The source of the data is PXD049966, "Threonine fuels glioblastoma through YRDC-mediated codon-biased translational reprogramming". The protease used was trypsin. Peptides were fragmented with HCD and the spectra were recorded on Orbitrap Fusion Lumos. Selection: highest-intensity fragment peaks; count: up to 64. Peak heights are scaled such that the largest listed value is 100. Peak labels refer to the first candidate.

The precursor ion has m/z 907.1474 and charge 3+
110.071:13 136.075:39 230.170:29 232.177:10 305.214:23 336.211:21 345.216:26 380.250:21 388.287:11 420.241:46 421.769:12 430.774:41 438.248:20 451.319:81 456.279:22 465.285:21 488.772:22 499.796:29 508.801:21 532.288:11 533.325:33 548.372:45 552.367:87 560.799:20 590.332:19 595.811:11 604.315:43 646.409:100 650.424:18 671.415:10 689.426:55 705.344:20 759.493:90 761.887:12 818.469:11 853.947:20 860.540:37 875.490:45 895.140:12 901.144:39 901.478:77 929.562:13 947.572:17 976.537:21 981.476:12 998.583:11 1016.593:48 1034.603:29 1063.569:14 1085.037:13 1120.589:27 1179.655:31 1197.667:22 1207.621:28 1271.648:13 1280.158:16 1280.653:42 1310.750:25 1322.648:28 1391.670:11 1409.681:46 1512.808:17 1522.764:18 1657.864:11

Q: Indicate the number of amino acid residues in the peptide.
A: Peptide length = 20 residues.

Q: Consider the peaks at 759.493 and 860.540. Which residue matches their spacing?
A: A residue mass of 101.048, that of threonine (T), matches the observed gap of 101.047.

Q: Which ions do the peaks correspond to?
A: 451.319 y1 +K[TMTpro]; 552.367 y2 +T; 689.426 y3 +H; 345.216 y3^2; 818.469 y4 +E; 875.490 y5 +G; 438.248 y5^2; 976.537 y6 +T; 488.772 y6^2; 1063.569 y7 +S; 532.288 y7^2; 1120.589 y8 +G; 560.799 y8^2; 1207.621 y9 +S; 604.315 y9^2; 1322.648 y10 +D; 1409.681 y11 +S; 705.344 y11^2; 1522.764 y12 +L; 761.887 y12^2; 420.241 b1 +[TMTpro]-D; 533.325 b2 +L; 646.409 b3 +L; 759.493 b4 +L; 860.540 b5 +T; 947.572 b6 +S; 1034.603 b7 +S; 1197.667 b8 +Y; 1310.750 b9 +L; 1512.808 b11 +SD; 671.415 y3-H2O; 336.211 y3-H2O^2; 1391.670 y11-H2O; 929.562 b6-H2O; 1016.593 b7-H2O; 1179.655 b8-H2O; 901.144 p-H2O^3; 901.478 p-NH3^3; 110.071 immonium H; 136.075 immonium Y; 305.214 tag ion

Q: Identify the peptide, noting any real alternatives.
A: [TMTpro]-DLLLTSSYLSDSGSTGEHTK[TMTpro] [99%]